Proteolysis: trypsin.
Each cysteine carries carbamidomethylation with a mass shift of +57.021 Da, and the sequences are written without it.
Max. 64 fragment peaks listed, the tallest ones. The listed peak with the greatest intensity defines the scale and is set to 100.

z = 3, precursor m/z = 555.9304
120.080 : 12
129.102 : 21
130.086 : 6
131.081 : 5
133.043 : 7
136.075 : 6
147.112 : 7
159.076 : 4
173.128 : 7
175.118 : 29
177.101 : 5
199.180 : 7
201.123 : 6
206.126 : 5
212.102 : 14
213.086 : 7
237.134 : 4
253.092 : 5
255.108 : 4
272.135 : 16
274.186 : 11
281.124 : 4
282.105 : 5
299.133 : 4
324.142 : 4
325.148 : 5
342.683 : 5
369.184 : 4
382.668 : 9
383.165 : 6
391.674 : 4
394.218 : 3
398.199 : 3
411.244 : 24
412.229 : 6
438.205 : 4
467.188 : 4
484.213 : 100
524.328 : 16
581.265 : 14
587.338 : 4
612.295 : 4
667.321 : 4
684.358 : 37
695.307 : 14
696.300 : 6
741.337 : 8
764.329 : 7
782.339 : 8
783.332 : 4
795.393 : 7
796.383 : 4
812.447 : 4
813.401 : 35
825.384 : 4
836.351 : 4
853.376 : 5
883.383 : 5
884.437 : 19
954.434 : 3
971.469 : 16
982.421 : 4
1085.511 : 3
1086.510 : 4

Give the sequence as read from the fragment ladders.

At charge 3+, a precursor m/z of 555.9304 gives a neutral mass of 1664.769 Da.

Here is the y series, read from the C-terminus and starting from water plus a proton (19.018):
y1 175.118: +156.100 = R
y2 274.186: +99.068 = V
y3 411.244: +137.058 = H
y4 524.328: +113.084 = L/I
y5 684.358: +160.030 = C(+57.02)
y6 813.401: +129.043 = E
y7 884.437: +71.036 = A
y8 971.469: +87.032 = S
y9 1085.511: +114.042 = N
What is left from the last y ion to MH+: 580.27 = a stretch that the mass alone does not identify

b series, N-terminal end first, starting from the mass of a proton (1.007):
b2 272.135: +271.128 = a gap consistent with D + R
b3 369.184: +97.049 = P
b4 484.213: +115.029 = D
b5 581.265: +97.052 = P
b6 695.307: +114.042 = N
b7 782.339: +87.032 = S
b8 853.376: +71.037 = A
b9 982.421: +129.045 = E

Together the steps give <gap 271.128>PDPNSAECLHVR, with each open stretch written as its mass. I and L are not distinguished.

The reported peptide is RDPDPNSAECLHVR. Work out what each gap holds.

271.128: RD, 271.128 by calculation
Its calculated mass is 1664.769 Da, and the precursor gives 1664.769.

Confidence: 99%
Peaks accounted for:
b4 484.213
y5 684.358
y6 813.401
y1 175.118
y3 411.244
y7 884.437
y4 524.328
b2 272.135
y8 971.469
b5 581.265
b6 695.307
int PN 212.102
y2 274.186
b7-H2O++ 382.668
b7 782.339
imm C(cam) 133.043
int DP 213.086
y6-H2O 795.393
b7-H2O 764.329
b7-NH3++ 383.165
y3++ 206.126
b8 853.376
int SA-CO 131.081
y5++ 342.683
b4-NH3 467.188
int SA 159.076
b7++ 391.674
a8 825.384
b9 982.421
y9 13C 1086.510
b2-NH3 255.108
int HV 237.134
int PNS-H2O 281.124
int PNS 299.133
b8-NH3 836.351
b3 369.184
y6-H2O++ 398.199
y9 1085.511
y8-NH3 954.434
y3-NH3 394.218